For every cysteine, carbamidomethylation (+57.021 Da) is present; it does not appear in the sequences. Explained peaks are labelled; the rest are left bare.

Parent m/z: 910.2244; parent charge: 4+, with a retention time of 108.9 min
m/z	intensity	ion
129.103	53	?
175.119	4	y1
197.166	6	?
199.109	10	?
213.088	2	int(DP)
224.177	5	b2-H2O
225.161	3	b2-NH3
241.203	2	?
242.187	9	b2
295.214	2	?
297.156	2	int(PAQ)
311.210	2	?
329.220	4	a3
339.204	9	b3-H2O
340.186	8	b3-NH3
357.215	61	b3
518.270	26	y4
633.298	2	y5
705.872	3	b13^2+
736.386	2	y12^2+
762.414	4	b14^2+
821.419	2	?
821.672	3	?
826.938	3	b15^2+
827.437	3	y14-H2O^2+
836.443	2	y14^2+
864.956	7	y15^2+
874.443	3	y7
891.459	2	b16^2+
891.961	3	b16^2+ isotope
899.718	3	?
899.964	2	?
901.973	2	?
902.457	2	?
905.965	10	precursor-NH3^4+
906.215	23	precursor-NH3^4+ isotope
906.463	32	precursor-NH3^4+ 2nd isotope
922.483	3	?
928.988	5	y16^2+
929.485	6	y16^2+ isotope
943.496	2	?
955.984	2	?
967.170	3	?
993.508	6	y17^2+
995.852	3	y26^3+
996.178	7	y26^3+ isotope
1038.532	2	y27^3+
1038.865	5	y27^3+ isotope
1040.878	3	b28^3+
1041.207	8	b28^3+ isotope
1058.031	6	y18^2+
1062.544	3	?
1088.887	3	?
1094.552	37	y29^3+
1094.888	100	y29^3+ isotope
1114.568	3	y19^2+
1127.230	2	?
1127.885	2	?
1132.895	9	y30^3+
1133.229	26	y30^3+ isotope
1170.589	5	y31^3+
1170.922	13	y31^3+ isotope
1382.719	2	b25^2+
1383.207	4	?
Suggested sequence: KLDPAQSASRENLLEEQGSIALRQEQIDNQTR
Confidence in the match: 99%
Modified residues: none
Calculated monoisotopic mass: 3636.8456 Da
Explained intensity: 81%
Bond coverage: 16 of 31
Protein match: Spectrin alpha chain, non-erythrocytic 1 (SPTAN1, Q13813)
Location: 1023-1054
Protein's organism: Homo sapiens
Observed mass: 3636.868 Da

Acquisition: Origin (species): Homo sapiens. Sample details: method: Q Exactive, LC-MS/MS. Digest: trypsin. Ion dissociation was performed by HCD.